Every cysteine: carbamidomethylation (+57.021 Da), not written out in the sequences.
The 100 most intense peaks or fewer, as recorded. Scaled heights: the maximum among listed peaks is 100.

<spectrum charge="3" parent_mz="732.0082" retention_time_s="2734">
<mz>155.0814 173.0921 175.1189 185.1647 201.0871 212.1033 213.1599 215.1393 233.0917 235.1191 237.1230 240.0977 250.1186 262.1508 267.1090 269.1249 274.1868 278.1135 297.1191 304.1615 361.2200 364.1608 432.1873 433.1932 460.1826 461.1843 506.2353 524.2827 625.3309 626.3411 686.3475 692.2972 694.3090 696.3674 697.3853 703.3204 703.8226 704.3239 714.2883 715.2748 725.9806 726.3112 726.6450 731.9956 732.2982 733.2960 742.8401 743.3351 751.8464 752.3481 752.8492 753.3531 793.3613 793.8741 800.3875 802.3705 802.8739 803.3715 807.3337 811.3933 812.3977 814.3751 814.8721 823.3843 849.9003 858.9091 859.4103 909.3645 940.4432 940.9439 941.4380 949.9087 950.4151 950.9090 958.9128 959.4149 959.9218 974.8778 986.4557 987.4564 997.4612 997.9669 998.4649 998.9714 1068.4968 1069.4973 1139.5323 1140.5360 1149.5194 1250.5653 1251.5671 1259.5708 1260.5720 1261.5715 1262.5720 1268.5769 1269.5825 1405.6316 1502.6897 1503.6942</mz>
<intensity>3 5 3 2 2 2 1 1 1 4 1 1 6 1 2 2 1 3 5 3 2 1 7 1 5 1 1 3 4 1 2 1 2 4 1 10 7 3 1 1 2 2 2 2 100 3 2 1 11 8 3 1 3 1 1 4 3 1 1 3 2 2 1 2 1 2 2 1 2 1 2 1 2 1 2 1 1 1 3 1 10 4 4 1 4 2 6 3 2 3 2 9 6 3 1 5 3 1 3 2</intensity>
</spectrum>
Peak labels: 751.85 [y14^2+], 703.32 [y13^2+], 997.46 [y9], 752.35 [y14^2+ M+1], 703.82 [y13^2+ M+1], 1139.53 [y11], 460.18 [b5-H2O], 297.12 [b4-H2O], 1268.58 [y12], 173.09 [a2], 998.46 [y9 M+1], 1068.50 [y10], 802.37 [y15^2+], 625.33 [y5], 696.37 [y6], 235.12 [int PH], 802.87 [y15^2+ M+1], 811.39 [y7], 1250.57 [y12-H2O], 304.16 [y5-H2O^2+], 278.11 [int GGY], 752.85 [y14^2+ M+2], 1140.54 [y11 M+1], 175.12 [y1], 524.28 [y4], 793.36 [y15-H2O^2+], 1502.69 [y14], 704.32 [y13^2+ M+2], 1269.58 [y12 M+1], 940.44 [y8], 1069.50 [y10 M+1], 858.91 [y16^2+], 859.41 [y16^2+ M+1], 1251.57 [y12-H2O M+1], 1503.69 [y14 M+1], 941.44 [y8 M+1], 812.40 [y7 M+1], 267.11 [int HE], 694.31 [y13-H2O^2+], 201.09 [b2], 742.84 [y14-H2O^2+], 361.22 [y3], 240.10 [b3-H2O], 262.15 [y2], 849.90 [y16-H2O^2+], 803.37 [y15^2+ M+2], 364.16 [int PHE], 1405.63 [y13], 506.24 [int PHEAA], 461.18 [b5-H2O M+1], 753.35 [y14^2+ M+3], 743.34 [y14-H2O^2+ M+1], 215.14 [int IT]
Proposed peptide: EAGGYITPHEAAGEDATYVSR
Estimated confidence: confident, 99%
Competing matches: none
Molecular formula: C94H140N26O35; Calculated mass: 2192.9974 Da; Intensity explained: 46%; Bond coverage: 17 of 20; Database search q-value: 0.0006; From protein: Aspartate-semialdehyde dehydrogenase (asd, A0ABX6EF41); Observed mass: 2193.003 Da; Termini: one end was not made by the enzyme; Residues whose order the peaks leave open: E1-A2, G3-Y5

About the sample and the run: Sample origin: Methylocystis hydrogenophila. Sample conditions: strain: SC2; material: cells. The peptides come from proteins digested with trypsin. The peptides were measured on Q Exactive.